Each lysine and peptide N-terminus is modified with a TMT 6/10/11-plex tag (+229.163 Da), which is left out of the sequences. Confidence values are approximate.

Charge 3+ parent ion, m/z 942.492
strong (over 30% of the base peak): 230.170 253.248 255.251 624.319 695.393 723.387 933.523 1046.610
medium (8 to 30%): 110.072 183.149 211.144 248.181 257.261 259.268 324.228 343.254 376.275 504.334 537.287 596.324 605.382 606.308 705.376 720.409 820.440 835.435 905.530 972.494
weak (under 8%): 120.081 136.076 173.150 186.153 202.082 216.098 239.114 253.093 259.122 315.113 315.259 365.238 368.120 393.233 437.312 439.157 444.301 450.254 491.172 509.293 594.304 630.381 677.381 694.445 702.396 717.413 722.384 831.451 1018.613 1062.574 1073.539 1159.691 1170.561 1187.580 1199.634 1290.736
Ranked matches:
1. YGSSVPLLLMNSFNTHDDTQK (99%)
PTMs: only the fixed ones; Elemental formula: C119[13C]8H199N29[15N]2O39S; Calculated mass: 2824.4471 Da; Explained intensity: 75%; Cleavages seen: 18 of 20; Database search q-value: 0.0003; From protein: UTP--glucose-1-phosphate uridylyltransferase (KIW84_021447, A0A9D4Y9Y0); Protein's organism: Pisum sativum; Observed mass: 2824.454 Da
Fragment matches:
723.387 b5
933.523 b7
624.319 b4
230.170 whole tag
1046.610 b8
695.393 a5
835.435 y5
605.382 y3
820.440 b6
972.494 y6
110.072 imm(H)
376.275 y1
720.409 y4
705.376 b5-H2O
211.144 int PL
606.308 b4-H2O
324.228 int PLL
537.287 b3
183.149 int PL-CO
504.334 y2
596.324 a4
905.530 a7
1159.691 b9
120.081 imm(F)
1018.613 a8
393.233 b1
1073.539 y7
253.093 int HD
1187.580 y8
239.114 int TH
450.254 b2
365.238 a1
202.082 int NS
136.076 imm(Y)
509.293 a3
368.120 int HDD
437.312 int PLLL
1170.561 y8-NH3
702.396 y4-H2O
216.098 int NT
1290.736 b10

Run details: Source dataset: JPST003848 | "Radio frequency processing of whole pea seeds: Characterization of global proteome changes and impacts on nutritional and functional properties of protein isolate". Sample origin: Lathyrus oleraceus subsp. oleraceus. Sample details: material: seed protein isolate. The sample was digested using trypsin. Source instrument: Q Exactive.